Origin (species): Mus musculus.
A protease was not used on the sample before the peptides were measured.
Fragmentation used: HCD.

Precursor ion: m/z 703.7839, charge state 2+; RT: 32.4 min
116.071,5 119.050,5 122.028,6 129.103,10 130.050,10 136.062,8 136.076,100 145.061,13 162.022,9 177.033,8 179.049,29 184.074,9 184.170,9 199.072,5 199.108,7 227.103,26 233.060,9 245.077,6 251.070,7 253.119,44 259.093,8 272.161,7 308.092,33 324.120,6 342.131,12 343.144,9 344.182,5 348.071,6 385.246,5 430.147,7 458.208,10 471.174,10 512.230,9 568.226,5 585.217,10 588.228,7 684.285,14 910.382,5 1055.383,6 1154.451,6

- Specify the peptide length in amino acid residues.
  Number of residues: 12.

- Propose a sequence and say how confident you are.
  EDPEPEDENVYA, 99%

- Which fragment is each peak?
  253.12 y(2)
245.08 b(2)
342.13 b(3)
471.17 b(4)
568.23 b(5)
1055.38 b(9)
1154.45 b(10)
324.12 b(3)-H2O
585.22 internal-PEDEN
684.29 internal-PEDENV
136.08 imm Y